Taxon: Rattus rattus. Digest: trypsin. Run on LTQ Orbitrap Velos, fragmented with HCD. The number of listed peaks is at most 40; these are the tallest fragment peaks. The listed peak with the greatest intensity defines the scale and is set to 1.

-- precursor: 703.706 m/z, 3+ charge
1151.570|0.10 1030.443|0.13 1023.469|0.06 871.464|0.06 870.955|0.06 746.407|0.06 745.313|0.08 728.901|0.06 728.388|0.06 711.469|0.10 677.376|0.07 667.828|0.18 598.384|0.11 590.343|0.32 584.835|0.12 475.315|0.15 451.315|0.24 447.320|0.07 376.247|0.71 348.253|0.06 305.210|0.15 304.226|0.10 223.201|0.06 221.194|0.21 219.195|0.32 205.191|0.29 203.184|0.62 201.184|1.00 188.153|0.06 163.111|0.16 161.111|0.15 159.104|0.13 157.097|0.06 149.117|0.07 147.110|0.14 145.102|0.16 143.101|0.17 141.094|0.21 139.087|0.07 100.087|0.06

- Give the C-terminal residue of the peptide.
  Lysine, symbol K.

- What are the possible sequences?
  [iTRAQ8plex]-AVDSSSM[Oxidation]REDLFK[iTRAQ8plex]
Confidence: 0.99

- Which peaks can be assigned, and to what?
  305.210 → tag ion
348.253 → a1
376.247 → b1
447.320 → a2
451.315 → y1
475.315 → b2
590.343 → b3
598.384 → y2
677.376 → b4
711.469 → y3

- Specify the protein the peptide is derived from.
  Transcription elongation regulator 1 (Tcerg1, A0ABK0LU61, Rattus norvegicus), residues 840 to 852.